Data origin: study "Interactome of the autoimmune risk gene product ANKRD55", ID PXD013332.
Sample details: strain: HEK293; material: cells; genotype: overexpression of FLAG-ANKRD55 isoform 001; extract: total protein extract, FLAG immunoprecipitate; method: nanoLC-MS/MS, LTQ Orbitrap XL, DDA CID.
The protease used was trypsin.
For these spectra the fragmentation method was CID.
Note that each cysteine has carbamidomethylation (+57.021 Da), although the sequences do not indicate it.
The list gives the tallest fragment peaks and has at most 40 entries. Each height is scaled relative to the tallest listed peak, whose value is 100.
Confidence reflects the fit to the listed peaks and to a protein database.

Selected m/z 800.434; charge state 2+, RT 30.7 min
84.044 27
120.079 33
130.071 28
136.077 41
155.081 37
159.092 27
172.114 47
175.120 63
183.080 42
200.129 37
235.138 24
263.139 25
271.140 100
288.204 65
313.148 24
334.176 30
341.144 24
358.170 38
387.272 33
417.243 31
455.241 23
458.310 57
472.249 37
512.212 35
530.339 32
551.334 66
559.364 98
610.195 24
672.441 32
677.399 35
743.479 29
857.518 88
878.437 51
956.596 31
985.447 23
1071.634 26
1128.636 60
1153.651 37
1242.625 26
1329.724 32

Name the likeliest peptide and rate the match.
QAASNGDVNALTAVIR - secure, 99%

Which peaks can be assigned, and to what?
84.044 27 imm. Q-NH3
120.079 33 unassigned
130.071 28 unassigned
136.077 41 unassigned
155.081 37 unassigned
159.092 27 unassigned
172.114 47 unassigned
175.120 63 y1
183.080 42 b2-NH3
200.129 37 unassigned
235.138 24 unassigned
263.139 25 unassigned
271.140 100 b3
288.204 65 y2
313.148 24 unassigned
334.176 30 unassigned
341.144 24 b4-NH3
358.170 38 b4
387.272 33 y3
417.243 31 unassigned
455.241 23 unassigned
458.310 57 y4
472.249 37 unassigned
512.212 35 b6-NH3
530.339 32 unassigned
551.334 66 unassigned
559.364 98 y5
610.195 24 unassigned
672.441 32 y6
677.399 35 unassigned
743.479 29 y7
857.518 88 y8
878.437 51 unassigned
956.596 31 y9
985.447 23 unassigned
1071.634 26 y10
1128.636 60 y11
1153.651 37 unassigned
1242.625 26 unassigned
1329.724 32 y13

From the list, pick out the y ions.
y1, y2, y3, y4, y5, y6, y7, y8, y9, y10, y11 and y13.

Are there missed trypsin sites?
No, none.

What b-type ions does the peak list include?
b3 and b4.